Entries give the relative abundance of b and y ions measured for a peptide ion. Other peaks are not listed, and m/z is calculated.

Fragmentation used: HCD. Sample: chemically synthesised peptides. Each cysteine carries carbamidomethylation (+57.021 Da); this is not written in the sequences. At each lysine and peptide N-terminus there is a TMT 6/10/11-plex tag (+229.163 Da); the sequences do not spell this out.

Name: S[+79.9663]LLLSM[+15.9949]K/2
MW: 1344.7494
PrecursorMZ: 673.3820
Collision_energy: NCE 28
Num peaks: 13
362.217 4 y4(2+)
376.276 46 y1
397.169 100 b1
510.253 12 b2
523.311 24 y2
610.343 93 y3
623.337 96 b3
723.427 68 y4
736.421 73 b4
823.453 6 b5
836.511 38 y5
949.595 59 y6
970.488 6 b6

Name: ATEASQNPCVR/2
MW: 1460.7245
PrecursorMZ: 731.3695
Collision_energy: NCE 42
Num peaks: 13
175.119 81 y1
274.187 15 y2
301.207 50 b1
402.255 32 b2
602.335 50 b4
645.314 13 y5
689.367 34 b5
773.372 12 y6
817.425 48 b6
860.404 22 y7
931.441 100 y8
1060.484 17 y9
1161.532 30 y10

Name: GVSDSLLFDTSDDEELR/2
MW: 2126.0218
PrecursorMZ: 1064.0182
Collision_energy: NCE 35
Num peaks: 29
175.119 49 y1
287.192 38 b1
288.203 58 y2
386.260 33 b2
417.246 20 y3
473.292 13 b3
546.288 76 y4
588.319 94 b4
661.315 65 y5
675.351 48 b5
776.342 7 y6
788.435 61 b6
863.374 8 y7
901.519 53 b7
964.422 100 y8
1048.588 20 b8
1079.449 15 y9
1163.615 45 b9
1226.517 24 y10
1339.601 19 y11
1452.685 8 y12
1466.721 12 b12
1539.717 42 y13
1581.748 11 b13
1654.744 7 y14
1710.791 4 b14
1741.776 14 y15
1840.845 6 y16
1952.917 5 b16

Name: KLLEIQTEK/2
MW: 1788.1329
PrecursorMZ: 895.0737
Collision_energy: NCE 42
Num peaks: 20
376.276 66 y1
471.823 15 b4(2+)
505.318 19 y2
528.365 3 b5(2+)
587.428 100 b1
592.394 8 b6(2+)
606.366 27 y3
642.918 2 b7(2+)
700.512 43 b2
734.425 17 y4
813.596 30 b3
847.509 16 y5
942.639 60 b4
976.551 9 y6
1055.723 16 b5
1089.635 7 y7
1183.781 12 b6
1202.719 9 y8
1284.829 2 b7
1413.872 3 b8

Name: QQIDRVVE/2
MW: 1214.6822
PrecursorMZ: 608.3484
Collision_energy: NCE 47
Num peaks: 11
148.060 19 y1
247.129 10 y2
358.229 61 b1
435.753 39 b5(2+)
486.287 100 b2
502.298 67 y4
599.371 25 b3
617.325 8 y5
714.398 49 b4
730.409 7 y6
858.468 8 y7

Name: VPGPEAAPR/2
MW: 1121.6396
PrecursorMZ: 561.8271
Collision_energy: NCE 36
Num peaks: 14
175.119 4 y1
272.172 5 y2
320.674 3 y6(2+)
329.239 59 b1
343.209 2 y3
397.711 5 y8(2+)
414.246 16 y4
483.313 4 b3
640.341 3 y6
697.363 6 y7
709.408 7 b5
780.445 5 b6
794.416 100 y8
851.482 7 b7

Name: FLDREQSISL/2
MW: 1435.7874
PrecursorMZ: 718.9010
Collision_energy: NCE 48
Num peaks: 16
132.102 33 y1
219.134 33 y2
377.239 98 b1
416.730 2 y7(2+)
445.750 6 b5(2+)
474.243 2 y8(2+)
490.323 58 b2
509.780 7 b6(2+)
530.785 3 y9(2+)
553.296 6 b7(2+)
605.350 100 b3
832.452 13 y7
890.493 11 b5
947.479 5 y8
1018.552 2 b6
1060.563 6 y9

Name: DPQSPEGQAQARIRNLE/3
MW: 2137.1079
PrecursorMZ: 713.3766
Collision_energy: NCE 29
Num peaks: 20
148.060 4 y1
261.145 3 y2
345.197 100 b1
436.259 2 y7(2+)
531.289 3 y4
535.807 2 y9(2+)
570.308 16 b3
628.347 40 y11(2+)
644.373 6 y5
657.341 29 b4
741.395 9 y13(2+)
747.879 4 b12(2+)
784.911 8 y14(2+)
804.421 1 b13(2+)
848.940 2 y15(2+)
882.471 2 b14(2+)
883.436 10 b6
897.466 95 y16(2+)
940.457 3 b7
1068.516 2 b8

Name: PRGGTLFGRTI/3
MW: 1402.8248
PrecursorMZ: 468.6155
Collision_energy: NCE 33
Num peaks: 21
132.102 16 y1
233.150 20 y2
242.166 26 b2(2+)
270.676 4 b3(2+)
297.174 12 y5(2+)
299.187 3 b4(2+)
349.711 15 b5(2+)
353.716 4 y6(2+)
389.251 4 y3
404.240 4 y7(2+)
406.253 32 b6(2+)
446.272 57 y4
479.787 35 b7(2+)
508.298 30 b8(2+)
593.341 100 y5
698.415 4 b5
706.425 20 y6
807.472 3 y7
811.499 4 b6
864.494 3 y8
921.515 8 y9